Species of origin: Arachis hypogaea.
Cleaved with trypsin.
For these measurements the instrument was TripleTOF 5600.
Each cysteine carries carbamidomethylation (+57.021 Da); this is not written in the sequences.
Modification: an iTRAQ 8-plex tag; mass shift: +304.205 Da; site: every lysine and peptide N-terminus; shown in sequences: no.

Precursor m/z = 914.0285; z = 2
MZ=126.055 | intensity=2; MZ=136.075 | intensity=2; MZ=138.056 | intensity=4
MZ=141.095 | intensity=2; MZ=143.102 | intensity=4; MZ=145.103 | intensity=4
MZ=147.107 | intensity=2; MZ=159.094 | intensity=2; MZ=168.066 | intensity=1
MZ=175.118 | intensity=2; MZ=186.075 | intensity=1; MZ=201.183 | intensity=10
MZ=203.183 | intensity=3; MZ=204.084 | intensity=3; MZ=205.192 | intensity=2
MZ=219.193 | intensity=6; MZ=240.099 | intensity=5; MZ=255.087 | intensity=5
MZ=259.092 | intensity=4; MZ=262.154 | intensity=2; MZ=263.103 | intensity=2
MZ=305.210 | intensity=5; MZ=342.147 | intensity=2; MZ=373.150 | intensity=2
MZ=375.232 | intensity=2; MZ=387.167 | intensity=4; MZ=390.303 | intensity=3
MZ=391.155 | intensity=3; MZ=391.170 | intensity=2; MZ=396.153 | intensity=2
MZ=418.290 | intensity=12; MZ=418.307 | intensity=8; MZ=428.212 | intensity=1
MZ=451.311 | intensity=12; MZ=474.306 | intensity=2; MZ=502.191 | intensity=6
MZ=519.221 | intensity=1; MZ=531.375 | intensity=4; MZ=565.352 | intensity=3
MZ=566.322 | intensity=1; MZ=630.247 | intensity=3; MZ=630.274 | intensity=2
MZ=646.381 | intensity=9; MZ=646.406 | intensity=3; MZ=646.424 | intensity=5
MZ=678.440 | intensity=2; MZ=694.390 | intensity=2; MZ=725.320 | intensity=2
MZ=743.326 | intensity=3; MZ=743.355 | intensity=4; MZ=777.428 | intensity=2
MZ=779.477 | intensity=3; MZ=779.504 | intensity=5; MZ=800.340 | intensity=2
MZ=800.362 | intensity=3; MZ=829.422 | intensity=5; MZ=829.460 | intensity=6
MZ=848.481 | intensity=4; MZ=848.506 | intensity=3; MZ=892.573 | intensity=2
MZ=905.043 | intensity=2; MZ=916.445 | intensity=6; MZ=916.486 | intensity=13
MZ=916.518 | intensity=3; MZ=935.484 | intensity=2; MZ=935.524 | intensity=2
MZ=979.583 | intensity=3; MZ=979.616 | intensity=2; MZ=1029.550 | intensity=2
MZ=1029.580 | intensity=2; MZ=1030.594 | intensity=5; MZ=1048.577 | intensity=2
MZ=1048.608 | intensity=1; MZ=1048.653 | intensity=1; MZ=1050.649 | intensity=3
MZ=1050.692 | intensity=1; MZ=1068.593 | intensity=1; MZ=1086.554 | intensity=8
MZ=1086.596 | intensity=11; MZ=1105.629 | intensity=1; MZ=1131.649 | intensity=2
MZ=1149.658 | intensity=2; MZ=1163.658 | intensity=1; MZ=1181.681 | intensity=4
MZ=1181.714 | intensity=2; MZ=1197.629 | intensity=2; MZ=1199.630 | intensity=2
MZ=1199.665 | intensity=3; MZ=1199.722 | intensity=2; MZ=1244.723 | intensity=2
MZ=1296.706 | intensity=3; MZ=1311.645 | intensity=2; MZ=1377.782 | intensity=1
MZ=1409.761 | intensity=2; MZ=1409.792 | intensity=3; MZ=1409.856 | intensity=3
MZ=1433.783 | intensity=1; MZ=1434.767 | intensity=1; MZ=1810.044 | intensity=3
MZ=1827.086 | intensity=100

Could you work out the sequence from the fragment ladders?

Precursor (2+) at m/z 914.0285: neutral mass 1826.042 Da.

For the y series, read from the C-terminus and start from water plus a proton (19.018):
y1 451.311: +432.293 = K(+304.21)
y2 565.352: +114.041 = N
y3 678.440: +113.088 = L/I
y4 779.504: +101.064 = T
y5 892.573: +113.069 = L/I
y6 979.616: +87.043 = S
y7 1050.649: +71.033 = A
y8 1181.681: +131.032 = M
y9 1296.706: +115.025 = D
y10 1409.792: +113.086 = L/I
Step from the last y ion to MH+: 417.26 = L/I with the terminal +304.21

Start at 1.007 (a proton) and follow the b series from the N-terminus:
b1 418.290: +417.283 = L/I with the terminal +304.21
b2 531.375: +113.085 = L/I
b3 646.406: +115.031 = D
b4 777.428: +131.022 = M
b5 848.481: +71.053 = A
b6 935.524: +87.043 = S
b7 1048.608: +113.084 = L/I
b8 1149.658: +101.050 = T
Step from the last b ion to MH+ less water: 659.38 = an open gap

The match is the peptide ILDMASITLNK. Its calculated mass is 1826.080 Da. The steps do not tell L from I, so the letters chosen there are not shown by the ladders.

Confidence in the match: high
Labelled peaks: 451.311 y_1; 565.352 y_2; 678.440 y_3; 779.504 y_4; 892.573 y_5; 979.616 y_6; 1050.649 y_7; 1181.681 y_8; 1296.706 y_9; 1409.792 y_10; 418.290 b_1; 531.375 b_2; 646.406 b_3; 777.428 b_4; 848.481 b_5; 935.524 b_6; 1048.608 b_7; 1149.658 b_8; 1163.658 y_8-H2O; 1030.594 b_7-H2O; 1131.649 b_8-H2O; 1244.723 b_9-H2O; 390.303 a_1; 905.043 precursor-H2O++; 1827.086 precursor; 305.210 tag ion